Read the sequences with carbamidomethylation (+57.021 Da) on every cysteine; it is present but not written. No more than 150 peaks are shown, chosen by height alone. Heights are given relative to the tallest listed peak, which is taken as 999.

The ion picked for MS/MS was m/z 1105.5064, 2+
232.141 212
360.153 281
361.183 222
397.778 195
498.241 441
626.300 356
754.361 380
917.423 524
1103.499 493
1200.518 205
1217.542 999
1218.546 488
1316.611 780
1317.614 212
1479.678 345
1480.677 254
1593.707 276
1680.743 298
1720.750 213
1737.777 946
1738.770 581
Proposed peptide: STGNIGSNYVNWYQQHEGR (very high)
PTMs: none
Share of listed intensity explained: 98%
Precursor neutral mass: 2208.998 Da
Stretches of unproven order: S1-N4, G18-R19
Peak annotations:
ion	m/z
y2	232.141
y3	361.183
y4	498.241
y5	626.300
y6	754.361
y7	917.423
y8	1103.499
y9	1217.542
y10	1316.611
y11	1479.678
y12	1593.707
y13	1680.743
y14	1737.777
b4	360.153
y9-NH3	1200.518
y14-NH3	1720.750
y9 M+1	1218.546
y10 M+1	1317.614
y11 M+1	1480.677
y14 M+1	1738.770

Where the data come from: organism=Rattus norvegicus. The sample: method: nanoLC-MS/MS, data-dependent acquisition, label-free. Proteolysis was carried out with trypsin.